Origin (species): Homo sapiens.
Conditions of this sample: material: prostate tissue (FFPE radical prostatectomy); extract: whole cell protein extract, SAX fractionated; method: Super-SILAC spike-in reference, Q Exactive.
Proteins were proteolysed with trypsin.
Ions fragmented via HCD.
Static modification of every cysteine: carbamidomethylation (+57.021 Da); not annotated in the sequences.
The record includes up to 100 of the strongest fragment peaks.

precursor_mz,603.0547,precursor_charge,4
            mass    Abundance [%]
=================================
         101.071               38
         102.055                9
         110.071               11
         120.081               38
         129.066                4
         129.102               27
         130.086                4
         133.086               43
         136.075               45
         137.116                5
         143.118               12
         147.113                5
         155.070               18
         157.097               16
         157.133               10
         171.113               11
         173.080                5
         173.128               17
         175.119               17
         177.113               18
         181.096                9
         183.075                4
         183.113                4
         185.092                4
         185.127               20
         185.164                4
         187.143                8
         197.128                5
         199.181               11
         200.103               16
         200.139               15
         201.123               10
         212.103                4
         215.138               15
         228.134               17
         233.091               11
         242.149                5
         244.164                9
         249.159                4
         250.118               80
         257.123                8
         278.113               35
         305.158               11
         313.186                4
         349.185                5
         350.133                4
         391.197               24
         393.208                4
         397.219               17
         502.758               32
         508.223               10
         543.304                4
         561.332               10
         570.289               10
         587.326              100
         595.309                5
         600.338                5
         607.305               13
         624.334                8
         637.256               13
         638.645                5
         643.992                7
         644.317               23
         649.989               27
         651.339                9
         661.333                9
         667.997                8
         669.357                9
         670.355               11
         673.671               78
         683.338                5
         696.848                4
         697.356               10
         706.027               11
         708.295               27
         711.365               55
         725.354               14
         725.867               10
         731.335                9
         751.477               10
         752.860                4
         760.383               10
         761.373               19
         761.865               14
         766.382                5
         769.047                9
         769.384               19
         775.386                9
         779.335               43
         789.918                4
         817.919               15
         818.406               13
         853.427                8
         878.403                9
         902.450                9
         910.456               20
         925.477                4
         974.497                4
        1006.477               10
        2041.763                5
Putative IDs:
1) NYIAQNAIEAAERGDFSEVRR (99%)
Modified residues: none | Theoretical neutral mass: 2408.1833 Da | Mass error: +2.7 ppm | Cleavages seen: 11 of 20 | Taxon: Homo sapiens | Observed mass: 2408.190 Da | Order taken from the database: N1-Y2, A11-D15, F16-R20
Interpreted peaks: 175.119 y1 +R; 397.219 y6^2; 661.333 y11^2; 696.848 y12^2 +A; 761.373 y13^2 +E; 817.919 y14^2 +I; 853.427 y15^2 +A; 910.456 y16^2 +N; 607.305 y16^3; 649.989 y17^3 +Q; 673.671 y18^3 +A; 711.365 y19^3 +I; 278.113 b2 +NY; 391.197 b3 +I; 752.860 y13-NH3^2; 250.118 a2; 313.186 internal IAQ; 350.133 internal DFS; 101.071 immonium Q; 102.055 immonium E; 120.081 immonium F; 136.075 immonium Y